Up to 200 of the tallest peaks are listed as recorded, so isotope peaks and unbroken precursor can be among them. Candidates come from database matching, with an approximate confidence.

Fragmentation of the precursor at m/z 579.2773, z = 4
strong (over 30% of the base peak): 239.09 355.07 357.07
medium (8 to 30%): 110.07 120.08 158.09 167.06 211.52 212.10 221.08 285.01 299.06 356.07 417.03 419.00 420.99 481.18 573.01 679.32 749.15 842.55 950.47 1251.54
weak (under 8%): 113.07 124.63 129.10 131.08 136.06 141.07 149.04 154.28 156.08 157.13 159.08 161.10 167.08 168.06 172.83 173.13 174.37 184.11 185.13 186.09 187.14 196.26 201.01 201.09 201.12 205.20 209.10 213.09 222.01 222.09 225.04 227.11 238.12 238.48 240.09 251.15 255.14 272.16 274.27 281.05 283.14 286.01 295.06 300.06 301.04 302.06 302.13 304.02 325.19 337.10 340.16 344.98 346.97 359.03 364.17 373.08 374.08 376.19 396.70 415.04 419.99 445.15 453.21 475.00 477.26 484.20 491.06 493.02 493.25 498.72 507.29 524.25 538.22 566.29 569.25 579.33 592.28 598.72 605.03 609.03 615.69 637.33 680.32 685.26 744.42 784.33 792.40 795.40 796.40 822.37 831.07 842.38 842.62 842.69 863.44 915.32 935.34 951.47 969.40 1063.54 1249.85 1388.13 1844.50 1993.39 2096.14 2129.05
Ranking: {"NAVAHVDDM[Oxidation]PNALSALSDLHAH": 0.99}
Molecular formula: C97H152N30O34S
Backbone bonds with an ion: 14 of 21
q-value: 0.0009
Protein match: Hemoglobin subunit alpha (HBA1, P69905)
Order taken from the database: N1-A2, V3-H5, V6-D8, P10-A12
Assignments: 110.07 -> Imm-H, 156.08 -> y1, 158.09 -> a2, 186.09 -> b2, 209.10 -> y2-H2O, 227.11 -> y2, 340.16 -> y6 2+, 364.17 -> y3, 396.70 -> y7 2+, 477.26 -> y4, 493.25 -> b5, 592.28 -> y5, 679.32 -> y6, 680.32 -> y6 isotope, 792.40 -> y7, 822.37 -> b8, 863.44 -> y8, 950.47 -> y9, 951.47 -> y9 isotope, 969.40 -> b9, 1251.54 -> b12

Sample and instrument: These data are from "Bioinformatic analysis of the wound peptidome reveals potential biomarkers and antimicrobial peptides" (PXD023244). Species sampled: Homo sapiens. Wound fluid mixed with 8 M urea plus RapiGest, 30 kDa cut-off filtration, filtrate peptides analysed by C18 nanoLC-MS/MS on Orbitrap Fusion or Q Exactive HF-X, top-20 data-dependent acquisition, label free. Conditions of this sample: material: wound fluid; method: Q Exactive HF-X, label free, data-dependent acquisition. No protease was used to prepare these peptides.